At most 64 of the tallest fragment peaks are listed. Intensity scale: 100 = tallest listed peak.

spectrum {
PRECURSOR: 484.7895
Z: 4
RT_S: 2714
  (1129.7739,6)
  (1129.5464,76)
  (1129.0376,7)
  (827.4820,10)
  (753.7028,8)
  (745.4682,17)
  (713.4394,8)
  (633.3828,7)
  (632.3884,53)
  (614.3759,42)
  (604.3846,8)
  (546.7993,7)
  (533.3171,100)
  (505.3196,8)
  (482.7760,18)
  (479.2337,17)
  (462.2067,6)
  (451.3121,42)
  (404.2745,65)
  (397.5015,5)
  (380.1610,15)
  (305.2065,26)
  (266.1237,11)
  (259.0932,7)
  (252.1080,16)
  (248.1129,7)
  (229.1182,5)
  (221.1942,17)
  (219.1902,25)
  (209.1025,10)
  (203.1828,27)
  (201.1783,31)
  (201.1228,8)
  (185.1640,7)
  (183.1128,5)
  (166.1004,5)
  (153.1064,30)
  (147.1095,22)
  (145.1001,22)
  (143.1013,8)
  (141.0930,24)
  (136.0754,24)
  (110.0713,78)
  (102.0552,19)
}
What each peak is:
y1 451.31
y2 614.38
y3 713.44
y4 827.48
y5(2+) 482.78
y7(2+) 546.80
b1 404.27
b2 533.32
b3 632.39
b4 745.47
a2 505.32
a3 604.38
internal AH 209.10
internal HN 252.11
internal GAH 266.12
internal GAHN 380.16
immonium E 102.06
immonium H 110.07
immonium Y 136.08
tag ion 305.21
Assignment: (itraq8)-VEVLVGAHNVYK(itraq8) [secure]
Chemical formula: C75[13C]14H146N22[15N]2O23; Calculated mass: 1935.1403 Da; Bond coverage: 10 of 11; Observed mass: 1935.129 Da; Order not fixed by the main ion series: G6-A7

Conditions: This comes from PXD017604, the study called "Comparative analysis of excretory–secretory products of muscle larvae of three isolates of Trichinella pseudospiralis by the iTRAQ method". Sample source (organism): Trichinella pseudospiralis. Experimental condition: material: excretory-secretory products of muscle larvae; time: muscle larva stage; isolates mixed: USA, Australia, Russia (2 channels each). For digestion, trypsin was used. Acquisition instrument: Q Exactive.